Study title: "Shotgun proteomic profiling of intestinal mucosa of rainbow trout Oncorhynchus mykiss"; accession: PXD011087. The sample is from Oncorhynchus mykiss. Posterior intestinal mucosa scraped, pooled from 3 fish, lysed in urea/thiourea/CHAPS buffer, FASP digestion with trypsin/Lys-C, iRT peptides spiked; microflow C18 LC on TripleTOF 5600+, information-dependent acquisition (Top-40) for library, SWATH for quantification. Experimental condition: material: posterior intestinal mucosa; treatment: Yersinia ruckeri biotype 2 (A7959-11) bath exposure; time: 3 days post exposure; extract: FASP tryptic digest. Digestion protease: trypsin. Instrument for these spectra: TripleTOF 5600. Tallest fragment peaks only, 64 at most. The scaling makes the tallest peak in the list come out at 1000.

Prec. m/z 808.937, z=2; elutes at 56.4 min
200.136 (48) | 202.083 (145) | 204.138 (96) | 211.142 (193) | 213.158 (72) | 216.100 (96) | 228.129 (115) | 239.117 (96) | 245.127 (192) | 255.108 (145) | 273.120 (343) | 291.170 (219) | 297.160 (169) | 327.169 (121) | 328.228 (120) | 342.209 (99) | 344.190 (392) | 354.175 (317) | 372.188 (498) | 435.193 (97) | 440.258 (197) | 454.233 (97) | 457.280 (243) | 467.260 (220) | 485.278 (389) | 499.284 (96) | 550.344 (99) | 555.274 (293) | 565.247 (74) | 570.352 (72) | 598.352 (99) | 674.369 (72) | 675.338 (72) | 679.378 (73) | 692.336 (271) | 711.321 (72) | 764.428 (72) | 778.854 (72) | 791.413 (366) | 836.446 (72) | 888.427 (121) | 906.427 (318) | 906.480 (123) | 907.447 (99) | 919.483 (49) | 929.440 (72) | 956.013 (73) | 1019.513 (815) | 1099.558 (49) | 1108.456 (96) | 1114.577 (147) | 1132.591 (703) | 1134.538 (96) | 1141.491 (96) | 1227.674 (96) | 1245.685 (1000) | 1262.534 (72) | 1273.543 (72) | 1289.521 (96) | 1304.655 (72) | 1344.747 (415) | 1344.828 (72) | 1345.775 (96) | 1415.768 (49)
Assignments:
m/z 1245.685: y11
m/z 1019.513: y9
m/z 1132.591: y10
m/z 372.188: b5
m/z 1344.747: y12
m/z 344.190: a5
m/z 485.278: b6
m/z 791.413: y7
m/z 273.120: b4
m/z 906.427: y8
m/z 354.175: b5-H2O
m/z 555.274: y5
m/z 692.336: y6
m/z 457.280: a6
m/z 467.260: b6-H2O
m/z 291.170: y3
m/z 1114.577: y10-H2O
m/z 202.083: b3
m/z 255.108: b4-H2O
m/z 888.427: y8-H2O
m/z 598.352: b7
m/z 454.233: y4
m/z 204.138: y2
m/z 216.100: int SGA
m/z 1227.674: y11-H2O
m/z 213.158: int VI
m/z 1415.768: y13
Ranked matches:
  GSGAVILLDVHTYSGK - confident
Formula: C72H117N19O23
Intensity explained: 69%
Backbone bonds with an ion: 12 of 15
Source protein: Peroxisomal multifunctional enzyme type 2 (hsd17b4, A0A8C7SNU0)
Location: 467-482
Protein's organism: Oncorhynchus mykiss
Precursor neutral mass: 1615.859 Da
Residues whose order the peaks leave open: G1-G3, G15-K16